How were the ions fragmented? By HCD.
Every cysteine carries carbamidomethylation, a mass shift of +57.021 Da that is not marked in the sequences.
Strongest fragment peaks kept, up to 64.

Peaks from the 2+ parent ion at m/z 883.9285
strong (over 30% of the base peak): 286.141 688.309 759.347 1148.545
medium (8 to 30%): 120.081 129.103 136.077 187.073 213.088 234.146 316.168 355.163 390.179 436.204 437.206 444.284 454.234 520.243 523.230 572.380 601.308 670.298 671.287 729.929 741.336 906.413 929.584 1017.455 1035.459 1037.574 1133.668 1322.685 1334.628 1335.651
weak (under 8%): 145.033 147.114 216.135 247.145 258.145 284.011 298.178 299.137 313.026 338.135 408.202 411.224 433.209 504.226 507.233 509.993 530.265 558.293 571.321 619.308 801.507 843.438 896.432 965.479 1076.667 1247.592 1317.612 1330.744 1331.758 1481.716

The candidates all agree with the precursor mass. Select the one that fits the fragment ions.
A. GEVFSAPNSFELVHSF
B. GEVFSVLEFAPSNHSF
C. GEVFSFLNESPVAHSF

B fits best. Matched fragment ions of the b and y series: 9 for A, 13 for B and 9 for C.

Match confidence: confident
Peak annotations:
* 390.179 = y3
* 504.226 = y4
* 688.309 = y6
* 759.347 = y7
* 906.413 = y8
* 1035.459 = y9
* 1148.545 = y10
* 1481.716 = y13
* 187.073 = b2
* 286.141 = b3
* 433.209 = b4
* 520.243 = b5
* 619.308 = b6
* 670.298 = y6-18
* 671.287 = y6-17
* 741.336 = y7-18
* 1017.455 = y9-18
* 1317.612 = y12-17
* 601.308 = b6-18
* 258.145 = a3
* 247.145 = internal-VF
* 299.137 = internal-PSN
* 316.168 = internal-FAP
* 523.230 = internal-PSNHS
* 120.081 = imm F